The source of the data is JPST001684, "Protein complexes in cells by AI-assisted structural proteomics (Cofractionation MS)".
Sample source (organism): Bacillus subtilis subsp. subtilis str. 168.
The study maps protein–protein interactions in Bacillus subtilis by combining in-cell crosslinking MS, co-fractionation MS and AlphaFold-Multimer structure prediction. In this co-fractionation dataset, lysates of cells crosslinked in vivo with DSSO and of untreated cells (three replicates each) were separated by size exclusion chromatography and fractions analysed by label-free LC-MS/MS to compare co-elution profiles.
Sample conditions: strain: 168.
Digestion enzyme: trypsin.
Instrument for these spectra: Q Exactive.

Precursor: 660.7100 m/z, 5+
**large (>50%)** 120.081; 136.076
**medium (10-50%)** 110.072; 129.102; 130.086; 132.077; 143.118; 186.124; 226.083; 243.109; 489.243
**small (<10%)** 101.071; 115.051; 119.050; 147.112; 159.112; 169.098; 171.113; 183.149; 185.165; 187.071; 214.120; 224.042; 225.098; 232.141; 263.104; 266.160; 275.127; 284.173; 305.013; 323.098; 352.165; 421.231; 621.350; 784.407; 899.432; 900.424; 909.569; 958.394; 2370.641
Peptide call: NQNVFVQHYIDGKEEMSSFFDYSIHHK
ID confidence: 0.90
Chemical formula: C149H211N39O45S
Calculated mass: 3298.5142 Da
Precursor error: -0.2 ppm
From protein: Putative cysteine ligase BshC (bshC, P55342)
Residues: 10-36
Precursor neutral mass: 3298.514 Da
Order not shown by the fragments: N1-Q2, N3-F20, S23-I24
Fragment ions: 136.076: immonium Y; 120.081: immonium F; 110.072: immonium H; 129.102: y1-H2O; 186.124: GK internal; 226.083: b2-NH3; 243.109: b2; 130.086: y1-NH3; 489.243: QNVF internal; 147.112: y1; 784.407: y6; 284.173: y2; 421.231: y3; 266.160: y2-H2O; 621.350: y5; 263.104: FD internal; 214.120: NV internal; 101.071: immonium Q; 275.127: HH internal; 899.432: y7; 225.098: b2-H2O